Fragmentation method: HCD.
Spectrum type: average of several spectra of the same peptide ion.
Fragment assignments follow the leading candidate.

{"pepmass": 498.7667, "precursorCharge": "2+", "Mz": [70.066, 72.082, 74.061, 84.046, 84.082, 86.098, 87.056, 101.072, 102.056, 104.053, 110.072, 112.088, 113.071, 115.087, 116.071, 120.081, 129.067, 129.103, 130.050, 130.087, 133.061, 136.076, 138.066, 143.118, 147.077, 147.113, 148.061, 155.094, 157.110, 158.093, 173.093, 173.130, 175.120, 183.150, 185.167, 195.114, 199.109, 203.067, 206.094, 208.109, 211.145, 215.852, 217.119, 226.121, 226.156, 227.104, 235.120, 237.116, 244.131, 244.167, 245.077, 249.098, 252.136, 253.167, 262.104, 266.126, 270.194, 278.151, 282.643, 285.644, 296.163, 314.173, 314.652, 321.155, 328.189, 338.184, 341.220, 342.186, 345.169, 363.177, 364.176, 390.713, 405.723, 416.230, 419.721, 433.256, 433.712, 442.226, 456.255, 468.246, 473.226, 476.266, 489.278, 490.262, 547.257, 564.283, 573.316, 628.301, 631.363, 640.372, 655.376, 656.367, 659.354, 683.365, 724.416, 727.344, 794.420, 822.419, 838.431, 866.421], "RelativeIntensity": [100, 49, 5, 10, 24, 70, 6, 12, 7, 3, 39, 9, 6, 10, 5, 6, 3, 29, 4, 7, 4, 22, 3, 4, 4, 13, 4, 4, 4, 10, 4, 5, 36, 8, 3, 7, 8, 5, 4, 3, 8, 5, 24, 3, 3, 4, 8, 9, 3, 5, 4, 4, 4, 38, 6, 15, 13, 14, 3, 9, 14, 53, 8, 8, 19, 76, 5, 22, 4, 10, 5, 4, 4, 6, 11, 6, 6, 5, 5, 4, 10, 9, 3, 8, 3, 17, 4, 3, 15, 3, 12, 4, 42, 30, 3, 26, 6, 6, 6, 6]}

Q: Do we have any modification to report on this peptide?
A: No, none to report.

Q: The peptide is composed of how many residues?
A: 7 amino acid residues.

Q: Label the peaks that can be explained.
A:
y1 +R 175.12
y2 +Y 338.18
y4 +PE 564.28
y4++ 282.64
y5 +Y 727.34
y5++ 364.18
y6++ +R 442.23
b2 +LR 270.19
b3 +Y 433.26
b5 +PE 659.35
b6 +Y 822.42
y1-H2O 157.11
y1-NH3 158.09
y2-NH3 321.16
y4-NH3 547.26
y6-NH3 866.42
y6-NH3++ 433.71
b2-NH3 253.17
b3-NH3 416.23
a5 631.36
a6 794.42
int PE-CO 199.11
int PE 227.10
imm P 70.07
imm E-H2O 84.05
imm L/I 86.10
imm E 102.06
imm R-NH3 112.09
imm Y 136.08

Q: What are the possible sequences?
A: LRYPEYR
Estimated confidence: near certain, 98%